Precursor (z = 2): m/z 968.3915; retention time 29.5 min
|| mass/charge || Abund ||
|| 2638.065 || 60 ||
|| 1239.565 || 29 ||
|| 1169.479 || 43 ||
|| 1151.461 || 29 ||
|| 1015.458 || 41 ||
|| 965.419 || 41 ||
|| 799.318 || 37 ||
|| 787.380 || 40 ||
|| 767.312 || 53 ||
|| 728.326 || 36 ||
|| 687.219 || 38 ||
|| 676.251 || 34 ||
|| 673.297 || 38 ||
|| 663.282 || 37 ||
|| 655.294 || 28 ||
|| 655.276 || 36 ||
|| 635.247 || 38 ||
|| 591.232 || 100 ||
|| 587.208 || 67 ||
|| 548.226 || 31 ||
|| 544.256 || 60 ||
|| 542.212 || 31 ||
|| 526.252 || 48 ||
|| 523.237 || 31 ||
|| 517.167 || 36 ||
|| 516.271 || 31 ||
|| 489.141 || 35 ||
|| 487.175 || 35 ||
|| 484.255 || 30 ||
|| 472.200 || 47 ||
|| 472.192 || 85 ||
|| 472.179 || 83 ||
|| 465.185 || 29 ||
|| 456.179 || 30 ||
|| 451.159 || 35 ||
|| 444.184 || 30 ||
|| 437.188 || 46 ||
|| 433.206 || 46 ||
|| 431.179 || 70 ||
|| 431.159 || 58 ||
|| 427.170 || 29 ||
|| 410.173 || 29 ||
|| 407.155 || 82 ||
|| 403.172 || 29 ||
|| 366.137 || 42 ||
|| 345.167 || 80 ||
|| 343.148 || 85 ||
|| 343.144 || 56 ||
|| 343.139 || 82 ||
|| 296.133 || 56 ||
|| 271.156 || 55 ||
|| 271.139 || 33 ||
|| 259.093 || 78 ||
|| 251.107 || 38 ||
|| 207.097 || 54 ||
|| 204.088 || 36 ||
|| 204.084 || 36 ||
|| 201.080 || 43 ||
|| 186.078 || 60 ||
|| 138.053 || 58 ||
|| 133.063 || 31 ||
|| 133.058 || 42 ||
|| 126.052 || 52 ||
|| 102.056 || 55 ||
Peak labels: 133.06 is y1 +N, 767.31 is y6, 431.18 is b4, 544.26 is b5 +L, 673.30 is b6 +E, 1169.48 is b10, 407.16 is y3-H2O, 526.25 is b5-H2O, 655.29 is b6-H2O, 1151.46 is b10-H2O, 516.27 is a5, 102.06 is E immonium
Suggested sequence: TAEELESYMDPMNEYN (90%)
PTMs: none
Formula: C81H118N18O33S2
Theoretical neutral mass: 1934.7550 Da
Precursor mass error: +6.9 ppm
Share of listed intensity explained: 19%
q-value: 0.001
Protein: 45 kDa calcium-binding protein (SDF4, Q9BRK5)
Location: 299-314
Organism: Homo sapiens
Observed mass: 1934.768 Da
Residues the ladder does not order: T1-E4, S7-D10, P11-Y15

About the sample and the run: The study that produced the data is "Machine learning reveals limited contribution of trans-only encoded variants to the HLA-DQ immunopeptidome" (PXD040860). Species of origin: Homo sapiens. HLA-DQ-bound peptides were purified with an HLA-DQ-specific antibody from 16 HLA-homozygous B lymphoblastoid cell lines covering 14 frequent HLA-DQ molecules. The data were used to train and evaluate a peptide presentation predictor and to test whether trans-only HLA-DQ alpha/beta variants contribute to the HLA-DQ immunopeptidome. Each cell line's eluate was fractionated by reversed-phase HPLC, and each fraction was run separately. Sample details: run type: fraction series; strain: IHW09061; material: HLA-homozygous B lymphoblastoid cells; medium: RPMI with 15% fetal bovine serum and sodium pyruvate; extract: HLA-DQ-bound peptides (SPVL3 antibody affinity eluate); fraction: RP-HPLC fraction 23. Measurement was carried out with no protease digestion. Tandem mass spectra were obtained on TripleTOF 5600.